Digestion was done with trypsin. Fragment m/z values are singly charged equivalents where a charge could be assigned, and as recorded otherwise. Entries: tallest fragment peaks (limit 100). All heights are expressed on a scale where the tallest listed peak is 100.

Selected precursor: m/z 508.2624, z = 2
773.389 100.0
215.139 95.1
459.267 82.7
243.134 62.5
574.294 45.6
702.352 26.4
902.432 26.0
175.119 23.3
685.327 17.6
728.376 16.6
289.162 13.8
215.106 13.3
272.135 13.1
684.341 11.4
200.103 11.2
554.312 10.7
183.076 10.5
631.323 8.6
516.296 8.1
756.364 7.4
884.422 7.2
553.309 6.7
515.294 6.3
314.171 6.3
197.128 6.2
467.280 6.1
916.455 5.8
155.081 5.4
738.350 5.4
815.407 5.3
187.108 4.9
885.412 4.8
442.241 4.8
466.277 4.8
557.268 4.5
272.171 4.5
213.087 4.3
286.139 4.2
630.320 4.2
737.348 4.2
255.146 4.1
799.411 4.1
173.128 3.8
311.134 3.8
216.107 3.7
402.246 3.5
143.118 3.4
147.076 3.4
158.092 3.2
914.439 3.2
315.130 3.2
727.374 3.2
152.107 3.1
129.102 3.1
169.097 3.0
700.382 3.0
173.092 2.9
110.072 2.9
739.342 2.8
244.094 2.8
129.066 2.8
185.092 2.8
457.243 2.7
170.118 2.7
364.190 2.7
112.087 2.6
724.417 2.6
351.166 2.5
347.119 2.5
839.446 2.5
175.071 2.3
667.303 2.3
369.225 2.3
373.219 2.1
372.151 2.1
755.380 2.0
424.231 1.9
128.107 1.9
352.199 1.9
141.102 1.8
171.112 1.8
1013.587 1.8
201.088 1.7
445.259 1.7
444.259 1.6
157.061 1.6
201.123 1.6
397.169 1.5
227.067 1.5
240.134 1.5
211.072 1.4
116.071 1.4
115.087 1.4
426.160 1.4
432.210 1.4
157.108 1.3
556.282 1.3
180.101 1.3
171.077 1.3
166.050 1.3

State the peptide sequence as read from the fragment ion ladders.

Precursor m/z = 508.2624, charge = 2+, neutral mass = 1014.510 Da.

The y ions, taken from the C-terminus, build up from water plus a proton (19.018):
y1 175.119: +156.101 = R
y2 289.162: +114.043 = N
y3 402.246: +113.084 = L/I
y4 459.267: +57.021 = G
y5 574.294: +115.027 = D
y6 702.352: +128.058 = Q
y7 773.389: +71.037 = A
y8 902.432: +129.043 = E
Mass difference, last y ion to MH+: 113.09 = L/I

b ladder (N-terminus first), start = proton (1.007):
b2 243.134: +242.127 = a gap that could be E + L/I, or K + N
b3 314.171: +71.037 = A

LEAQDGINR, calculated mass 1014.509 Da, is the peptide that was matched. The ladders do not distinguish L from I.

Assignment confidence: 0.99
What each peak is:
112.087 immonium R-17
143.118 internal GI-28
157.108 y1-18
158.092 y1-17
171.112 internal GI
173.092 internal EA-28
175.119 y1
183.076 internal EA-18
200.103 internal AQ
201.088 internal EA
215.139 a2
243.134 b2
244.094 internal QD
272.135 y2-17
286.139 internal DGI
289.162 y2
314.171 b3
315.130 internal AQD
372.151 internal AQDG
402.246 y3
442.241 y4-17
459.267 y4
556.282 y5-18
557.268 y5-17
574.294 y5
684.341 y6-18
685.327 y6-17
702.352 y6
755.380 y7-18
756.364 y7-17
773.389 y7
884.422 y8-18
885.412 y8-17
902.432 y8